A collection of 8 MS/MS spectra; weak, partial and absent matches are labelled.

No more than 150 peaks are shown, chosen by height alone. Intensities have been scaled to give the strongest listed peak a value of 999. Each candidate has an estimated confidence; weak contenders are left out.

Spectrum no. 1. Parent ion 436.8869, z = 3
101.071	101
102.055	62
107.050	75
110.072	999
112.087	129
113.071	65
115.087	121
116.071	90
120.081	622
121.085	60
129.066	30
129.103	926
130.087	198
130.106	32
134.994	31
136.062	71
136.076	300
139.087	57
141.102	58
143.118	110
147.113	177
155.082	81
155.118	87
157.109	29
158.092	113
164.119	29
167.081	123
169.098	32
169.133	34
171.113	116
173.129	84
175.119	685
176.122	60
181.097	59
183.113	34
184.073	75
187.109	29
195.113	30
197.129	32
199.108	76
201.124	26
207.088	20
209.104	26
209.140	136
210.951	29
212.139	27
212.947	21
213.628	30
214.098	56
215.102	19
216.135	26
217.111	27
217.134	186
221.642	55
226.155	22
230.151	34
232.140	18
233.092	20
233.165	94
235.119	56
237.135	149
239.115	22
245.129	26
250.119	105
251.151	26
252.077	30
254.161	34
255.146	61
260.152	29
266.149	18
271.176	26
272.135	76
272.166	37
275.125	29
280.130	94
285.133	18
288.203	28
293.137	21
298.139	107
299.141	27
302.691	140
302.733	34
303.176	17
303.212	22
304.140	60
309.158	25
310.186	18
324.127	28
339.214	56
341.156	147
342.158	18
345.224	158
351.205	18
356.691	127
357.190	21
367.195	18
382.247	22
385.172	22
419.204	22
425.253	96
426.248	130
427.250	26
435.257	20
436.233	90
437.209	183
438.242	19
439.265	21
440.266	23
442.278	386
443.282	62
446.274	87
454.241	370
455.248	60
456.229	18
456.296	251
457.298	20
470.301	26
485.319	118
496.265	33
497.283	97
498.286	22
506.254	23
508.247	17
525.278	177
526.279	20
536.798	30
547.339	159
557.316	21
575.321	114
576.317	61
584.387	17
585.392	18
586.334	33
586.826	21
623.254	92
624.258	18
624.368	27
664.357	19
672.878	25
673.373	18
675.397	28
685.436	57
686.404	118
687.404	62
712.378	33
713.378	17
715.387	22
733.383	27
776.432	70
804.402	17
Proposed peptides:
* RDS(ph)IAPFPGLR - 99%
Modified residues: phosphorylation on S3 | Chemical formula: C55H90N17O18P | Organism: Neurospora crassa | Neutral mass: 1307.639 Da
Fragment matches: 112.087: Imm-R-NH3, 120.081: Imm-F, 121.085: Imm-F M+1, 157.109: y1-H2O, 158.092: y1-NH3, 175.119: y1, 176.122: y1 M+1, 221.642: y4++, 271.176: y2-NH3, 272.135: b2, 288.203: y2, 341.156: b3-H3PO4, 342.158: b3-H3PO4 M+1, 345.224: y3, 425.253: y4-NH3, 442.278: y4, 443.282: y4 M+1, 454.241: b4-H3PO4, 455.248: b4-H3PO4 M+1, 525.278: b5-H3PO4, 526.279: b5-H3PO4 M+1, 623.254: b5, 624.258: b5 M+1, 686.404: y6, 687.404: y6 M+1

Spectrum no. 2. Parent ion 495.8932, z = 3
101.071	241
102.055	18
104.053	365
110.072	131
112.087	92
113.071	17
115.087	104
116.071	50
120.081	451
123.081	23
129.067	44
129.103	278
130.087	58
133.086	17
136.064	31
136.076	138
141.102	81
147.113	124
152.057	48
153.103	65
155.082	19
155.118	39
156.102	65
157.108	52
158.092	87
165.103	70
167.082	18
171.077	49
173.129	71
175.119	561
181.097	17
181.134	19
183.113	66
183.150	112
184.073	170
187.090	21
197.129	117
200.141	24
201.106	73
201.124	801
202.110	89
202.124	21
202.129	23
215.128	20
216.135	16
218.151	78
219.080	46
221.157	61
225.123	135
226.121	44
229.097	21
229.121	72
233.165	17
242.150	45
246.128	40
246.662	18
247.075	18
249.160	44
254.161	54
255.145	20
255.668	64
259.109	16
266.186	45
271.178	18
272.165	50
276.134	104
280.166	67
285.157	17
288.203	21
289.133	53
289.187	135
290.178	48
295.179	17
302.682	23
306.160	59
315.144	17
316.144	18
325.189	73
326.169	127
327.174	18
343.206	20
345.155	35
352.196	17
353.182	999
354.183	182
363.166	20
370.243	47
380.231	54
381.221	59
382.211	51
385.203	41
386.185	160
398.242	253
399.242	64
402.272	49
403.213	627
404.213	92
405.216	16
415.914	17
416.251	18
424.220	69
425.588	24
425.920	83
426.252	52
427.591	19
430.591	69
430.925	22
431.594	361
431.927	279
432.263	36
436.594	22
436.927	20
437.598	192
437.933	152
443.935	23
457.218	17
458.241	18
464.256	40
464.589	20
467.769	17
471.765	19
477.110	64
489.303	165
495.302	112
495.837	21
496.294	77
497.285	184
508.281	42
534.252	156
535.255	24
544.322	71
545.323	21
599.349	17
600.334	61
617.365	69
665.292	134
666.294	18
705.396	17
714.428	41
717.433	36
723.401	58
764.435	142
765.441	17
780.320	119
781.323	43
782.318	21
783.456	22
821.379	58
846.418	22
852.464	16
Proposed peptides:
* KSS(ph)LPIDMMPMR - 60%
* KS(ph)SLPIDMMPMR - 40%
Organism: Neurospora crassa | Neutral mass: 1484.658 Da
Fragment matches for the first candidate: 104.053: Imm-M, 112.087: Imm-R-NH3, 157.108: y1-H2O, 158.092: y1-NH3, 175.119: y1, 202.110: y3++, 216.135: b2, 285.157: b3-H3PO4, 289.133: y2-NH3, 306.160: y2, 326.169: internal PID, 327.174: internal PID M+1, 385.203: y3-H2O, 386.185: y3-NH3, 398.242: b4-H3PO4, 399.242: b4-H3PO4 M+1, 403.213: y3, 404.213: y3 M+1, 405.216: y3 M+2, 534.252: y4, 535.255: y4 M+1, 665.292: y5, 666.294: y5 M+1, 723.401: b7-H3PO4, 780.320: y6, 781.323: y6 M+1, 821.379: b7

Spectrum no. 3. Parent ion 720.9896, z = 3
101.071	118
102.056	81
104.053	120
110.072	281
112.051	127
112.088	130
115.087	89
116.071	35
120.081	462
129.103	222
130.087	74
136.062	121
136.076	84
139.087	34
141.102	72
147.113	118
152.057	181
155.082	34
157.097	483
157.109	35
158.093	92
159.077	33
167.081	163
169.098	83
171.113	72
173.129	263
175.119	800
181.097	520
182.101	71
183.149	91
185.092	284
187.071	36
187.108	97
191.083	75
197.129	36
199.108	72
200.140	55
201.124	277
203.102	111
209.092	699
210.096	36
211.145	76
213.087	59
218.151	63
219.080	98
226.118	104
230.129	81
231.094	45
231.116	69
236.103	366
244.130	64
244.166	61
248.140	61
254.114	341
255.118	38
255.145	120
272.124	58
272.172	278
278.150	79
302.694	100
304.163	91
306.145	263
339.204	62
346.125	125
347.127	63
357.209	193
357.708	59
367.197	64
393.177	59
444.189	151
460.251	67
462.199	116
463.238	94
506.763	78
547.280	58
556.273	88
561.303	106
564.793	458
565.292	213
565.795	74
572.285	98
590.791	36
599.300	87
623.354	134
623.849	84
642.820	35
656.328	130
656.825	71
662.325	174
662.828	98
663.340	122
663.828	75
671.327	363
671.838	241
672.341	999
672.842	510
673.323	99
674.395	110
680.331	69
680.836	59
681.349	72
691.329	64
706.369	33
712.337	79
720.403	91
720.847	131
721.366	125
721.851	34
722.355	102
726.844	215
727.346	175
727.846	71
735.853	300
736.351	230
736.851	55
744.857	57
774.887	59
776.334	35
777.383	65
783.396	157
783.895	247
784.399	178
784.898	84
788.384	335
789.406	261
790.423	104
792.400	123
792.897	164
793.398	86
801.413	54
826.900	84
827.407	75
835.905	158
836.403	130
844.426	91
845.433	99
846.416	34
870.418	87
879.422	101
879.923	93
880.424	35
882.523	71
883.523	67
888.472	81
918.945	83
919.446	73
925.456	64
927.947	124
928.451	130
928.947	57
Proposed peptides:
* (pyro)-QPPSSIEGSS(ph)PSRPTMFHR - 95%
Modified residues: cyclisation to pyroglutamate on the N-terminus and phosphorylation on S10 | Chemical formula: C89H138N27O32PS | Organism: Neurospora crassa | Neutral mass: 2159.947 Da
Fragment matches: 101.071: Imm-Q, 102.056: Imm-E, 104.053: Imm-M, 110.072: Imm-H, 112.088: Imm-R-NH3, 120.081: Imm-F, 157.109: y1-H2O, 158.093: y1-NH3, 175.119: y1, 181.097: a2, 182.101: a2 M+1, 191.083: b2-H2O, 209.092: b2, 210.096: b2 M+1, 230.129: y3++, 254.114: internal PSS-H2O, 255.118: internal PSS-H2O M+1, 272.124: internal PSS, 278.150: a3, 306.145: b3, 393.177: b4, 462.199: b5-H2O, 556.273: y9-NH3++, 564.793: y9++, 565.292: y9++ M+1, 565.795: y9++ M+2, 599.300: y10-H3PO4++, 642.820: y11-H3PO4++, 671.327: y12-H3PO4++, 673.323: y5-H2O, 691.329: y5, 735.853: y13-H3PO4++, 736.351: y13-H3PO4++ M+1, 736.851: y13-H3PO4++ M+2, 776.334: y13-NH3++, 788.384: y6, 792.400: y14-H3PO4++, 792.897: y14-H3PO4++ M+1, 793.398: y14-H3PO4++ M+2, 835.905: y15-H3PO4++, 836.403: y15-H3PO4++ M+1, 879.422: y16-H3PO4++, 879.923: y16-H3PO4++ M+1, 880.424: y16-H3PO4++ M+2, 927.947: y17-H3PO4++, 928.451: y17-H3PO4++ M+1, 928.947: y17-H3PO4++ M+2

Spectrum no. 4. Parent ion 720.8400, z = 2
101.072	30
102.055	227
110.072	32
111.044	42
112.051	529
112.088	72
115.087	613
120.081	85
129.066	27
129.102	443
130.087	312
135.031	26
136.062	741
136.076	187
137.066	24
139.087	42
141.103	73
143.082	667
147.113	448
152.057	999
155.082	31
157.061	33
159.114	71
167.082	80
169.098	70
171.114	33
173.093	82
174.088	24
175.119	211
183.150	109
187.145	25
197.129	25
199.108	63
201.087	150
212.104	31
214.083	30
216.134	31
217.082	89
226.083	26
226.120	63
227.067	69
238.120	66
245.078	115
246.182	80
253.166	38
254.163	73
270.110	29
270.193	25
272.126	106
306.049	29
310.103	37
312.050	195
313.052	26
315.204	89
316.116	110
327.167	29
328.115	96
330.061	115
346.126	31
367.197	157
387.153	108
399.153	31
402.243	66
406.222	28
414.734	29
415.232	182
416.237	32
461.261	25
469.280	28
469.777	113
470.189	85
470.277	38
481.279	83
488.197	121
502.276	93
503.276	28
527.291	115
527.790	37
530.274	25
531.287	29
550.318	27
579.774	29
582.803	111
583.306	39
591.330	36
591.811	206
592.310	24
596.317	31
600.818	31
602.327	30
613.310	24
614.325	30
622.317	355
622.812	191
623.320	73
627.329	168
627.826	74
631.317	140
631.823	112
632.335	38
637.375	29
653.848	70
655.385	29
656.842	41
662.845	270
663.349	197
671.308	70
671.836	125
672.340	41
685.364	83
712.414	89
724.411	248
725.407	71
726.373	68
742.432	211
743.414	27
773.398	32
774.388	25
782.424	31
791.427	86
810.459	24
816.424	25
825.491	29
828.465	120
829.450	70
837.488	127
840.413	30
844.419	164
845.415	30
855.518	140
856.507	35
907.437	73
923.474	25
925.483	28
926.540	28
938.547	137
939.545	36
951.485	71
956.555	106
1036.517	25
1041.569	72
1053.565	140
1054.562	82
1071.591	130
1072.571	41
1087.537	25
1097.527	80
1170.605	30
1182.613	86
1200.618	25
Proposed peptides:
* AAEDTISRPS(ph)SVK - 65%
* AAEDTISRPSS(ph)VK - 30%
Organism: Neurospora crassa | Neutral mass: 1439.665 Da
Fragment matches for the first candidate: 102.055: Imm-E, 112.088: Imm-R-NH3, 115.087: a2, 129.102: y1-H2O, 130.087: y1-NH3, 143.082: b2, 147.113: y1, 246.182: y2, 272.126: b3, 315.204: y3-H2O, 316.116: internal AED, 328.115: internal EDT-H2O, 346.126: internal EDT, 387.153: b4, 470.189: b5-H2O, 488.197: b5, 600.818: y11-H3PO4++, 655.385: y6-H3PO4, 742.432: y7-H3PO4, 816.424: a8, 844.419: b8, 845.415: b8 M+1, 855.518: y8-H3PO4, 956.555: y9-H3PO4, 1036.517: y9-H2O, 1071.591: y10-H3PO4, 1097.527: b11-H3PO4, 1200.618: y11-H3PO4

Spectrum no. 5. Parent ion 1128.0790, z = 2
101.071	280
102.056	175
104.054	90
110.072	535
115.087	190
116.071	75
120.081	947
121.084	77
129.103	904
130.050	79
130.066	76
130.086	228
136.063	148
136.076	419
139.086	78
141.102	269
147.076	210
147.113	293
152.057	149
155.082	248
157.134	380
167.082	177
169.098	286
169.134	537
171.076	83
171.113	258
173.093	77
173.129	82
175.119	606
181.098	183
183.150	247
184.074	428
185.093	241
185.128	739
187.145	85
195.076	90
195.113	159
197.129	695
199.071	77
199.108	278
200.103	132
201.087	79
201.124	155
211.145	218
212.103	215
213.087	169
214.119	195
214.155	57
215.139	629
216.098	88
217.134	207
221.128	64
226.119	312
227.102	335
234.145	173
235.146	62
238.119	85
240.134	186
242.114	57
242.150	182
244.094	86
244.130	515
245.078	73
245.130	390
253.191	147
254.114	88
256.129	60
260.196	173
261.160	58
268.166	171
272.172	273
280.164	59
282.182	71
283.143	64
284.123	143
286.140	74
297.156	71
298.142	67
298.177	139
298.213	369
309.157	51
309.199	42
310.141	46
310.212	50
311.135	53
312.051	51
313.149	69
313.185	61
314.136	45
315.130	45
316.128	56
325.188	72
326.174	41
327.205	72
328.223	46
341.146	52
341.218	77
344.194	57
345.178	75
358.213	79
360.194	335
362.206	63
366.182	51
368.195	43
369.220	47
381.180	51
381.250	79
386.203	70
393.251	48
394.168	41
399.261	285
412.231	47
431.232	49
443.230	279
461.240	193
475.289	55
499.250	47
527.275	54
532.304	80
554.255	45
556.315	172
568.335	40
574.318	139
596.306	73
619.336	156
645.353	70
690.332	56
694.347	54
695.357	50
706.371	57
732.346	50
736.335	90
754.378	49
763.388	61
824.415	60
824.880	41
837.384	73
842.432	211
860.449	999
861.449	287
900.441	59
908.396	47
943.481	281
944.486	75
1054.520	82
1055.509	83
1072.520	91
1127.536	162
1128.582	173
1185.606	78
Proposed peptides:
* ALITPVYTLLET(ph)PGSSGLQSK - 85%
* ALITPVYT(ph)LLETPGSSGLQSK - 10%
Modified residues: phosphorylation on T12 | Chemical formula: C98H164N23O35P | Organism: Neurospora crassa | Neutral mass: 2254.143 Da
Fragment matches for the first candidate: 101.071: Imm-Q, 102.056: Imm-E, 129.103: y1-H2O, 130.086: y1-NH3, 136.076: Imm-Y, 147.113: y1, 157.134: a2, 185.128: b2, 234.145: y2, 235.146: y2 M+1, 242.114: internal PGS, 280.164: internal TPV-H2O, 298.177: internal TPV, 298.213: b3, 310.212: internal LIT-H2O, 328.223: internal LIT, 344.194: y3-H2O, 345.178: y3-NH3, 360.194: internal PVY, 362.206: y3, 381.250: b4-H2O, 386.203: internal SGLQ, 399.261: b4, 461.240: internal TPVY, 475.289: y4, 499.250: internal PGSSGL, 532.304: y5, 619.336: y6, 690.332: y13-NH3++, 706.371: y7, 763.388: y8, 842.432: y9-H2O, 860.449: y9, 861.449: y9 M+1, 943.481: y10-H3PO4, 944.486: y10-H3PO4 M+1, 1072.520: y11-H3PO4, 1185.606: y12-H3PO4

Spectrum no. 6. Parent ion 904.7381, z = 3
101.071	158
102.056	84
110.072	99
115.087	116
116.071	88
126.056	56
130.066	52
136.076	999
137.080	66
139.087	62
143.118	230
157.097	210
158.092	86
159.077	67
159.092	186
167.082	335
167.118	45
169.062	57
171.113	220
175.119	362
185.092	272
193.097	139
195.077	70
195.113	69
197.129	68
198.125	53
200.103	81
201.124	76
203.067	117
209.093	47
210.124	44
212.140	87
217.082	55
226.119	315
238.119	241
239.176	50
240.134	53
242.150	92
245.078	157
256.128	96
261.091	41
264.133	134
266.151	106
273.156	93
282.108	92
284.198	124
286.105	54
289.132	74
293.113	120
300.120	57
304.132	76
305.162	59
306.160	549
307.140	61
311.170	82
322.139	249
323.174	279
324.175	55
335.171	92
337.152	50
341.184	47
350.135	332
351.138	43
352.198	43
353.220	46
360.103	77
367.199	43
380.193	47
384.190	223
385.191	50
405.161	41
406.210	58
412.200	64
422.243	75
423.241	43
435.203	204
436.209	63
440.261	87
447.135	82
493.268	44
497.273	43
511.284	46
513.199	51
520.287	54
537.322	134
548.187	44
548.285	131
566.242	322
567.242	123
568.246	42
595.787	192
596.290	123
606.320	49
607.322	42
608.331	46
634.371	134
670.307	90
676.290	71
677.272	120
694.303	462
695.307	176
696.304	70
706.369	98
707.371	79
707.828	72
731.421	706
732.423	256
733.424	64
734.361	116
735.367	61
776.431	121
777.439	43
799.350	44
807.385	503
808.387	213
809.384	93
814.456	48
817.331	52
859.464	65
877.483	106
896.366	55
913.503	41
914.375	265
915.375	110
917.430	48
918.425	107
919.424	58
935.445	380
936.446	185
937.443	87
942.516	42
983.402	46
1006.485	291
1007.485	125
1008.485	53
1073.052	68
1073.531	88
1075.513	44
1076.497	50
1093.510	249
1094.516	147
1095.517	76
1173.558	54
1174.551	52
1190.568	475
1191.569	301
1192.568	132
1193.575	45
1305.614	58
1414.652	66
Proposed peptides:
* GILSAS(ph)PPATTSDEDPSAQLQMEMR - 85%
* GILS(ph)ASPPATTSDEDPSAQLQMEMR - 10%
Modified residues: phosphorylation on S6 | Chemical formula: C108H179N30O45PS2 | Organism: Neurospora crassa | Neutral mass: 2711.192 Da
Fragment matches for the first candidate: 101.071: Imm-Q, 102.056: Imm-E, 143.118: a2, 158.092: y1-NH3, 171.113: b2, 175.119: y1, 238.119: internal PSA-H2O, 256.128: internal PSA, 266.151: internal PPA, 282.108: internal DPS-H2O, 284.198: b3, 289.132: y2-NH3, 300.120: internal DPS, 306.160: y2, 353.220: b4-H2O, 360.103: internal DED, 367.199: internal PPAT, 384.190: internal PSAQ, 385.191: internal PSAQ M+1, 405.161: internal TTSD, 435.203: y3, 436.209: y3 M+1, 447.135: internal SDED, 497.273: internal PSAQL, 511.284: b6-H3PO4, 566.242: y4, 567.242: y4 M+1, 568.246: y4 M+2, 595.787: y10++, 596.290: y10++ M+1, 676.290: y5-H2O, 677.272: y5-NH3, 694.303: y5, 695.307: y5 M+1, 696.304: y5 M+2, 776.431: b9-H3PO4, 777.439: b9-H3PO4 M+1, 807.385: y6, 808.387: y6 M+1, 809.384: y6 M+2, 877.483: b10-H3PO4, 917.430: y7-H2O, 918.425: y7-NH3, 919.424: y7-NH3 M+1, 935.445: y7, 936.446: y7 M+1, 937.443: y7 M+2, 1006.485: y8, 1007.485: y8 M+1, 1008.485: y8 M+2, 1075.513: y9-H2O, 1076.497: b11, 1093.510: y9, 1094.516: y9 M+1, 1095.517: y9 M+2, 1190.568: y10, 1191.569: y10 M+1, 1192.568: y10 M+2, 1193.575: y10 M+3

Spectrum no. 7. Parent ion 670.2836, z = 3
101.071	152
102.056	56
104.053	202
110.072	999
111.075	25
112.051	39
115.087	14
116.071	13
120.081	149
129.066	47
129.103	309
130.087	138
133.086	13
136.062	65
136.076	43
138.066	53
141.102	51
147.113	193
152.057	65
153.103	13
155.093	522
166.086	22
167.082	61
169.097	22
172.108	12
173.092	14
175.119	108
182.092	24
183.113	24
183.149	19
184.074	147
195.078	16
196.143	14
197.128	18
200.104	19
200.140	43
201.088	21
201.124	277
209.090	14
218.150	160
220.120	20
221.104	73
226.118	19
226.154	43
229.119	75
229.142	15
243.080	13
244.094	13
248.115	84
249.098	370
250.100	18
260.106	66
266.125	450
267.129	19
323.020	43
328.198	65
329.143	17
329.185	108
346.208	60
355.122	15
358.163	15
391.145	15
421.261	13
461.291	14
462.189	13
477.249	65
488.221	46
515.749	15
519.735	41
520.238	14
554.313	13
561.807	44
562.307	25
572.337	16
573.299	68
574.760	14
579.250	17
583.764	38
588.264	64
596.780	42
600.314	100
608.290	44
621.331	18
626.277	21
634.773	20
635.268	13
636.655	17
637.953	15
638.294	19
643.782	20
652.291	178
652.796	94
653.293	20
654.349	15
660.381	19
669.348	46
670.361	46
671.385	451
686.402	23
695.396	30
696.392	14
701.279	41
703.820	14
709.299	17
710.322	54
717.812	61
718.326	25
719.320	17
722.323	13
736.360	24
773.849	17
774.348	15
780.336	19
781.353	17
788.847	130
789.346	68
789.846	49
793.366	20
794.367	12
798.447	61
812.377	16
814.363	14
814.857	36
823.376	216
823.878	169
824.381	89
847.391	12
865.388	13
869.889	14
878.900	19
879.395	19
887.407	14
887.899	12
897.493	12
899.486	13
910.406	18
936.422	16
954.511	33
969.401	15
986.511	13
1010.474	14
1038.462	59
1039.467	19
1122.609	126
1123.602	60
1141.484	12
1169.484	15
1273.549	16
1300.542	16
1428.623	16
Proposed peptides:
* HQPSRGS(ph)NEAEQMMQAK - 50%
* HQPS(ph)RGSNEAEQMMQAK - 45%
Organism: Neurospora crassa | Neutral mass: 2007.829 Da
Fragment matches for the first candidate: 101.071: Imm-Q, 102.056: Imm-E, 104.053: Imm-M, 110.072: Imm-H, 111.075: Imm-H M+1, 129.103: y1-H2O, 130.087: y1-NH3, 147.113: y1, 172.108: internal QA-CO, 173.092: internal EA-CO, 182.092: b3++, 200.104: internal QA, 200.140: y2-H2O, 201.088: internal EA, 201.124: y2-NH3, 218.150: y2, 226.118: internal QP, 244.094: internal NE, 248.115: b2-H2O, 249.098: b2-NH3, 250.100: b2-NH3 M+1, 260.106: internal QM, 266.125: b2, 267.129: b2 M+1, 328.198: y3-H2O, 329.143: internal AEQ, 329.185: y3-NH3, 346.208: y3, 391.145: internal QMM, 477.249: y4, 488.221: b9-H3PO4++, 588.264: b11-H3PO4++, 608.290: y5, 652.291: b12-H3PO4++, 652.796: b12-H3PO4++ M+1, 653.293: b12-H3PO4++ M+2, 701.279: b12++, 717.812: b13-H3PO4++, 719.320: y6-NH3, 823.376: y15-H3PO4++, 823.878: y15-H3PO4++ M+1, 824.381: y15-H3PO4++ M+2, 865.388: y7, 887.407: y16-H3PO4++, 936.422: y8

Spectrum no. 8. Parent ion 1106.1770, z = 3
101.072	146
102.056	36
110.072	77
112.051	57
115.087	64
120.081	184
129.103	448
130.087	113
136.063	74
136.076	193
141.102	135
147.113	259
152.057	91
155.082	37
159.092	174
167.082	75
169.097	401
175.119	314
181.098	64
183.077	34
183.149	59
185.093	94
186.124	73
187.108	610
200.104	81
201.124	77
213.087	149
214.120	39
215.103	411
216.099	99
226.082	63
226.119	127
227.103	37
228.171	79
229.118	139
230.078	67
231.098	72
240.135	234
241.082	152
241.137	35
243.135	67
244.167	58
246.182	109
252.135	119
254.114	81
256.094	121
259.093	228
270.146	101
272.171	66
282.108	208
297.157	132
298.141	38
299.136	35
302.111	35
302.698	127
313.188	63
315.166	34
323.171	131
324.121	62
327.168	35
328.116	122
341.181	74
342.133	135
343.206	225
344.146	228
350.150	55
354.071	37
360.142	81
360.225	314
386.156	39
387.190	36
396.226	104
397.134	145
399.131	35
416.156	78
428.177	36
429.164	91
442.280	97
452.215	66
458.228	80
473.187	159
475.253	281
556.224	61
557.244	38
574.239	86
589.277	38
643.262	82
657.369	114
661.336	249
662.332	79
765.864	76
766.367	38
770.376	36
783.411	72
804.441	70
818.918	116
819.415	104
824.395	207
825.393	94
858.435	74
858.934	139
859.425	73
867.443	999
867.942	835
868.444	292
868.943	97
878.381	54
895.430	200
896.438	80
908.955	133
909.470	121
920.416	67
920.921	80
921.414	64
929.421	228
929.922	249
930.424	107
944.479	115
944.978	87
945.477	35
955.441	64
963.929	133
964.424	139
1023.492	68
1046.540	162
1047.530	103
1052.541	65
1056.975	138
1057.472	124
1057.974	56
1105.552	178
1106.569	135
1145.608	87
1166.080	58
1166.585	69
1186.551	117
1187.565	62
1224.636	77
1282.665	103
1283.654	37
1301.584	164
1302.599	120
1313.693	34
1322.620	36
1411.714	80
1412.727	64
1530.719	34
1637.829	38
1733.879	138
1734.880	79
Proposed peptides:
* DVEETSQVNSLEAT(ph)PPQEHVNQFSQGPLR - 95%
Modified residues: phosphorylation on T14 | Chemical formula: C137H215N40O54P | Organism: Neurospora crassa | Neutral mass: 3315.509 Da
Fragment matches: 101.072: Imm-Q, 102.056: Imm-E, 110.072: Imm-H, 120.081: Imm-F, 175.119: y1, 187.108: a2, 215.103: b2, 297.157: internal SQV-H2O, 315.166: internal SQV, 323.171: internal PPQ, 342.133: internal EET-H2O, 344.146: b3, 360.142: internal EET, 396.226: internal QGPL, 442.280: y4, 452.215: internal PPQE, 473.187: b4, 556.224: b5-H2O, 574.239: b5, 589.277: internal PPQEH, 643.262: b6-H2O, 657.369: y6, 804.441: y7, 818.918: y14++, 819.415: y14++ M+1, 858.435: y15-H2O++, 858.934: y15-NH3++, 867.443: y15++, 867.942: y15++ M+1, 868.444: y15++ M+2, 868.943: y15++ M+3, 908.955: y16-H3PO4++, 944.479: y17-H3PO4++, 944.978: y17-H3PO4++ M+1, 945.477: y17-H3PO4++ M+2, 1046.540: y9, 1145.608: y10, 1166.080: y21-H3PO4++, 1166.585: y21-H3PO4++ M+1, 1282.665: y11, 1411.714: y12, 1412.727: y12 M+1, 1733.879: y15, 1734.880: y15 M+1

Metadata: The biological material was derived from Neurospora crassa. Digestion enzyme: trypsin. Note that the instrument was Q Exactive.